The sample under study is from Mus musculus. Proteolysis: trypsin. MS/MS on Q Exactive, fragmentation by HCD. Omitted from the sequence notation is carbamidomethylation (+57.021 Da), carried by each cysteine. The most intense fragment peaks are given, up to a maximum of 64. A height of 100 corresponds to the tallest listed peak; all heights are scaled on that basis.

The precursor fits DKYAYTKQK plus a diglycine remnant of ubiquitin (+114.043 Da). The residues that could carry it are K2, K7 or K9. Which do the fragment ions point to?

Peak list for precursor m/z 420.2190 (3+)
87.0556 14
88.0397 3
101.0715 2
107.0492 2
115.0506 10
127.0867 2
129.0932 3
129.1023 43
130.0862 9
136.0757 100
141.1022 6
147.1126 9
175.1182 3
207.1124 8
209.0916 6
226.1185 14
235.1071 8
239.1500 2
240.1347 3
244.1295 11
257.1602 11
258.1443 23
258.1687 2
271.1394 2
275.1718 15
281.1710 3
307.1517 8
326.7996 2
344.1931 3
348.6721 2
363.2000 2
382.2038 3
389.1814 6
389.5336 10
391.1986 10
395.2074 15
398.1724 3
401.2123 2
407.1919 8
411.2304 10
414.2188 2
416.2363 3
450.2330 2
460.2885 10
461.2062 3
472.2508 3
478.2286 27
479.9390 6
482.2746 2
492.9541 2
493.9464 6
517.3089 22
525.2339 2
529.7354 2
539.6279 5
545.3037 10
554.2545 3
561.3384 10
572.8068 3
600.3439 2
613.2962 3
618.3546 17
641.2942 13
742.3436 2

It is on K7, making the peptide DKYAYTK[+114.0429]QK. y1 at 147.1126 and y2 at 275.1718 can be explained by K7 but not by K9. The evidence from b4 at 478.2286, y3 at 517.3089 and y4 at 618.3546 fits K7 and not K2.

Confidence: confident, 99%
Interpreted peaks: y1 147.1126, y2 275.1718, y3 517.3089, y4 618.3546, b2 244.1295, b3 407.1919, b4 478.2286, b5 641.2942, b6 742.3436, y1-H2O 129.1023, y1-NH3 130.0862, y2-H2O 257.1602, y2-NH3 258.1443, y4-H2O 600.3439, y5-H2O++ 382.2038, b2-H2O 226.1185, b3-H2O 389.1814, b4-NH3 461.2062, a1 88.0397, a4 450.2330, a5 613.2962, prec-H2O+++ 414.2188, int YA-CO 207.1124, int YA 235.1071, int TK[+114.0429] 344.1931, int KYA 363.2000, int YAY 398.1724, int TK[+114.0429]Q 472.2508, imm. Q 101.0715, imm. Y 136.0757